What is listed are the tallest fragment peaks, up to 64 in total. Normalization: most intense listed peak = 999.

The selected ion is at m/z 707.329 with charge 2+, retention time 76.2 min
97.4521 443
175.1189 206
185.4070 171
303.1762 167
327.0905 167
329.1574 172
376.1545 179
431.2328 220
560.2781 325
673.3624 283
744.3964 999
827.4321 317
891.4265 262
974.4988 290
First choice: LDM[+15.9949]FM[+15.9949]ALEQQR (0.99)
Modifications: oxidation on M3 and oxidation on M5 | Chemical formula: C59H96N16O20S2 | Calculated mass: 1412.6428 Da | Backbone bonds with an ion: 8 of 10 | Organism: Chlamydomonas reinhardtii
Fragment assignments:
* 175.1189 = y1
* 303.1762 = y2
* 376.1545 = b3
* 431.2328 = y3
* 560.2781 = y4
* 673.3624 = y5
* 744.3964 = y6
* 827.4321 = y7-CH4SO
* 891.4265 = y7
* 974.4988 = y8-CH4SO

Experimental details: Source organism: Chlamydomonas reinhardtii. The sample: material: soluble secretome of mating gametes; extract: SDS-PAGE gel slice, tryptic digest. Peptides were generated by digestion with trypsin. The experiment used Orbitrap Fusion as its mass spectrometer.